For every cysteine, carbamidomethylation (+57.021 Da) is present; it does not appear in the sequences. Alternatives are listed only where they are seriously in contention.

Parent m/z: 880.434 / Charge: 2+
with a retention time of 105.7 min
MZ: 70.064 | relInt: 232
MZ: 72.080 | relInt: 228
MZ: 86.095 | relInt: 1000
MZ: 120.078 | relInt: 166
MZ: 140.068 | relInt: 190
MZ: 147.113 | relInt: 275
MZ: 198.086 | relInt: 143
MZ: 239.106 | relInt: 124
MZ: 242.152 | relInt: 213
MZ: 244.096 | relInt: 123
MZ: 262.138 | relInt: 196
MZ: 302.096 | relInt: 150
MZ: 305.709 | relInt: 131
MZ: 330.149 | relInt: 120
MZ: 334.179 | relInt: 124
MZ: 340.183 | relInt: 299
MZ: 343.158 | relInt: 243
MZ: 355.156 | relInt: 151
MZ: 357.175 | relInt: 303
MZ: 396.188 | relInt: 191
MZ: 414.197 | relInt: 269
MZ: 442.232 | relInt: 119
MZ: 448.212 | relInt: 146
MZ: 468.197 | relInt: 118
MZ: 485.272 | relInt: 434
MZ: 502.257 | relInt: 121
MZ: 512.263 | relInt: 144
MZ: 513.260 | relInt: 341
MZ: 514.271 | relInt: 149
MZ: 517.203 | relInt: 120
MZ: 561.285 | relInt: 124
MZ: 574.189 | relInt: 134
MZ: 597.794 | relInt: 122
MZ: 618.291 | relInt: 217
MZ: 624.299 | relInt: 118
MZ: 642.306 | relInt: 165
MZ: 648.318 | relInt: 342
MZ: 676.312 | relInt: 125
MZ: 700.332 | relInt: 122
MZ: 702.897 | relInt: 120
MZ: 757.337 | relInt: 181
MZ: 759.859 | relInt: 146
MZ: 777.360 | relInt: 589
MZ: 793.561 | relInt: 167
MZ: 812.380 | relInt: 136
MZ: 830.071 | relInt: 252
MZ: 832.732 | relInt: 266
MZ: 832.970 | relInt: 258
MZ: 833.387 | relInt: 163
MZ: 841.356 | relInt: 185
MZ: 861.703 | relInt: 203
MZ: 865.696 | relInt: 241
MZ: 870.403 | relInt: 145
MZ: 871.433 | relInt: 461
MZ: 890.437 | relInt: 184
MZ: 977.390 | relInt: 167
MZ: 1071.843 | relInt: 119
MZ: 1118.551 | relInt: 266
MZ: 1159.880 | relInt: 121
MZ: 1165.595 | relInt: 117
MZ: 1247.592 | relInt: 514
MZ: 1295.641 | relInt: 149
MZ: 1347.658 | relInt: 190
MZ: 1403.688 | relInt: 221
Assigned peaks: 147.113: y1, 262.138: y2, 561.285: y5, 648.318: y6, 777.360: y7, 890.437: y8, 502.257: y9 2+, 1118.551: y10, 1247.592: y11, 624.299: y11 2+, 1403.688: y13, 759.859: y14 2+, 242.152: b3, 357.175: b4, 414.197: b5, 513.260: b6, 642.306: b7, 757.337: b8, 870.403: b9, 396.188: b5-H2O, 485.272: a6, 871.433: prec-H2O 2+, 302.096: int(DAD), 343.158: int(GLDG), 72.080: V immonium, 86.095: L/I immonium
Match: AGLDGVEDLLESIDADK
Estimated probability: 99%
Mods: none | Share of listed intensity explained: 55% | Cleavages seen: 12 of 16 | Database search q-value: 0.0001 | Neutral mass: 1758.853 Da | Residues the ladder does not order: A1-L3, I13-A15

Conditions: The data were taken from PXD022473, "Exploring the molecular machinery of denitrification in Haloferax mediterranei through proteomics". The sample originates from Haloferax mediterranei ATCC 33500. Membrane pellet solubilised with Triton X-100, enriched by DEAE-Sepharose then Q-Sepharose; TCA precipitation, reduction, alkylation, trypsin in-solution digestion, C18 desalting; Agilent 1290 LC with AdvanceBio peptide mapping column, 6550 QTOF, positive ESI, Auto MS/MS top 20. The sample: strain: R-4 (ATCC 33500); material: membrane fraction (detergent micelles); genotype: wild type; treatment: anaerobic with 50 mM nitrate (denitrifying); time: 6 days anaerobic incubation; medium: 20% salt water with 0.5% yeast extract; extract: Triton X-100 solubilised membrane proteins; method: reversed-phase peptide LC, positive ESI QTOF, Auto MS/MS. Proteolysis: trypsin. How were the ions fragmented? By CID.